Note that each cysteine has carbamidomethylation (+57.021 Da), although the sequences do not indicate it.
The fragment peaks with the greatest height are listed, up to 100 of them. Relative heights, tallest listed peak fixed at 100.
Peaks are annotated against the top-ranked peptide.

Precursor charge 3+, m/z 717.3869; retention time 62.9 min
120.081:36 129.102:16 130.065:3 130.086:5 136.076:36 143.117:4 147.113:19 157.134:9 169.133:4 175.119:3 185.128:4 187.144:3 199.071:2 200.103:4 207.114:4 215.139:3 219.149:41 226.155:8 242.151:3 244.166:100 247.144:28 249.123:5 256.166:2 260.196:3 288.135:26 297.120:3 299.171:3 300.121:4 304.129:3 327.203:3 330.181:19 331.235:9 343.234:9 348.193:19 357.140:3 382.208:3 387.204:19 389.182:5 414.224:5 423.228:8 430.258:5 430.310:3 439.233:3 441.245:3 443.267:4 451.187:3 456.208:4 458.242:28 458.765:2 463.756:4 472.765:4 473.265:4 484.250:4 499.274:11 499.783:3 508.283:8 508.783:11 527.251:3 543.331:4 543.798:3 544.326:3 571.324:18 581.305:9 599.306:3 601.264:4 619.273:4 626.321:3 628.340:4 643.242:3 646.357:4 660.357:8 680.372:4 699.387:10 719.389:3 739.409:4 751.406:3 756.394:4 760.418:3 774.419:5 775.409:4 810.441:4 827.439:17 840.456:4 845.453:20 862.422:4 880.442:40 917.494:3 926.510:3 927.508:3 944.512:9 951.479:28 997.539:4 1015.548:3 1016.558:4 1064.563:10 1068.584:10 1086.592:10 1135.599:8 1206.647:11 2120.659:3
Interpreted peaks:
244.166	y2+
219.149	a2+
880.442	y8+
120.081	imm. F
136.076	imm. Y
247.144	b2+
951.479	y9+
845.453	b9+
330.181	b3-H2O+
147.113	y1+
348.193	b3+
827.439	b9-H2O+
129.102	y1-H2O+
1206.647	y12+
1064.563	y10+
1068.584	b12-H2O+
1086.592	b12+
343.234	y3+
157.134	int(AL-CO)
944.512	b10+
660.357	y6+
226.155	y2-H2O+
1135.599	y11+
130.086	y1-NH3+
249.123	int(FT)
774.419	b8+
628.340	b7-H2O+
185.128	int(AL)
997.539	b11-H2O+
1016.558	b11+ iso1
200.103	int(AQ)
646.357	b7+
443.267	b4-H2O+
927.508	b10-H2O+ iso1
1015.548	b11+
327.203	int(AALA)
187.144	int(TI-CO)
926.510	b10-H2O+
242.151	int(AVA)
215.139	int(TI)
299.171	int(QAV)
256.166	int(AAL)
Rank 1: VFTIGGAQAVAALAYGTESVPK
Confidence: very high, 99%
Calculated mass: 2149.1419 Da; Explained intensity: 65%; Bonds covered: 14 of 21; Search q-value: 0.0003; Precursor neutral mass: 2149.139 Da

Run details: Proteolysis: trypsin. Which instrument and fragmentation? Q Exactive Plus and HCD.